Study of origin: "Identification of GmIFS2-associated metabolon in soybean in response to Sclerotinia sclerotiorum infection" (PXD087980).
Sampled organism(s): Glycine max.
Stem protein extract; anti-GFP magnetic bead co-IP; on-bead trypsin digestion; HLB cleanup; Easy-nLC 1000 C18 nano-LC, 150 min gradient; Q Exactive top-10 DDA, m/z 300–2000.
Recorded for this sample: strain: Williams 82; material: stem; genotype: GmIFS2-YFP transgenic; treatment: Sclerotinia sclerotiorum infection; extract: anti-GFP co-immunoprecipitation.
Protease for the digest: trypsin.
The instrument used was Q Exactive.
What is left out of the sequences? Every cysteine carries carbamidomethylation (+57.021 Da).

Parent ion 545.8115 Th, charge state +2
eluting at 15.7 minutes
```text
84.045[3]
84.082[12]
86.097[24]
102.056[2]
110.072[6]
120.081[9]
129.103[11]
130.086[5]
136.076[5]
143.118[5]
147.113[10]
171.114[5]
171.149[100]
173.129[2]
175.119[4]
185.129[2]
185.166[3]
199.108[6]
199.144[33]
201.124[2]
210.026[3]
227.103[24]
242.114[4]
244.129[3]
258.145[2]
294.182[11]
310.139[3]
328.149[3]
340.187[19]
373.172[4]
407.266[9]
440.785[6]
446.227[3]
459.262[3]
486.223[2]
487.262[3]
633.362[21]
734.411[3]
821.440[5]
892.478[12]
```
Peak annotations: 84.045 imm(E-H2O), 84.082 imm(K-NH3), 86.097 imm(L/I), 102.056 imm(E), 120.081 imm(F), 129.103 y_1-H2O, 130.086 y_1-NH3, 143.118 internal-VA-CO, 147.113 y_1, 171.114 internal-VA, 171.149 a_2, 199.108 internal-TP, 199.144 b_2, 227.103 internal-PE, 258.145 internal-VAS, 294.182 y_2, 310.139 internal-TPE-H2O, 328.149 internal-TPE, 340.187 internal-PEL, 407.266 y_3, 633.362 y_5, 734.411 y_6, 821.440 y_7, 892.478 y_8
Peptide matches:
* VVASTPELFK (99%)
PTMs: none
Chemical formula: C51H83N11O15
Mass error: +1.3 ppm
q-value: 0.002
Termini: one end was not made by the enzyme
Order not fixed by the main ion series: P6-E7